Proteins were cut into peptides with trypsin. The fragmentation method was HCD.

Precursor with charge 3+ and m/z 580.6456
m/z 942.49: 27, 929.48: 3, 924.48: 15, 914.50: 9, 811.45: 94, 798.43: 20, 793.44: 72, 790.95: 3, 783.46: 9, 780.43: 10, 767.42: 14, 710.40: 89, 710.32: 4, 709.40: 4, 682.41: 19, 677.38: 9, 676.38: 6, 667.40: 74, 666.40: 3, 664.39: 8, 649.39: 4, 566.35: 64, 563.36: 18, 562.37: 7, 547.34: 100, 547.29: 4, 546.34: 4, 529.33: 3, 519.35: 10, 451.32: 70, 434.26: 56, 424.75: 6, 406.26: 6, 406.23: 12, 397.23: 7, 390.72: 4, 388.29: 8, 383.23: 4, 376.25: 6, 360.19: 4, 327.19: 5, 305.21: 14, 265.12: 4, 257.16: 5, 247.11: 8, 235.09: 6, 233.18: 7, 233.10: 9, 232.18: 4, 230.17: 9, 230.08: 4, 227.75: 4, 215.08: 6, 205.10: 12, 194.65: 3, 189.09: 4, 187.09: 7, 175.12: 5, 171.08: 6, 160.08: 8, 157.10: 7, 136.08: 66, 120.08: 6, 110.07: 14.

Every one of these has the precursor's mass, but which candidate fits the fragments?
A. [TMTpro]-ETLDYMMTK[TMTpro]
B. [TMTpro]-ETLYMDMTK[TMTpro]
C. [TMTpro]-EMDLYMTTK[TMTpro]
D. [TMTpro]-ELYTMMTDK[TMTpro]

Candidate D: [TMTpro]-ELYTMMTDK[TMTpro]. Matched b and y ion counts: 2 for A, 6 for B, 2 for C and 10 for D.

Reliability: 0.99
Annotated peaks: 451.32 = y1; 566.35 = y2; 667.40 = y3; 798.43 = y4; 929.48 = y5; 434.26 = b1; 547.34 = b2; 710.40 = b3; 811.45 = b4; 942.49 = b5; 649.39 = y3-H2O; 780.43 = y4-H2O; 390.72 = y4-H2O 2+; 529.33 = b2-H2O; 793.44 = b4-H2O; 924.48 = b5-H2O; 406.26 = a1; 519.35 = a2; 682.41 = a3; 783.46 = a4; 914.50 = a5; 205.10 = int. TM-CO; 215.08 = int. TM-H2O; 233.10 = int. TM; 247.11 = int. YT-H2O; 265.12 = int. YT; 136.08 = imm. Y; 305.21 = intact tag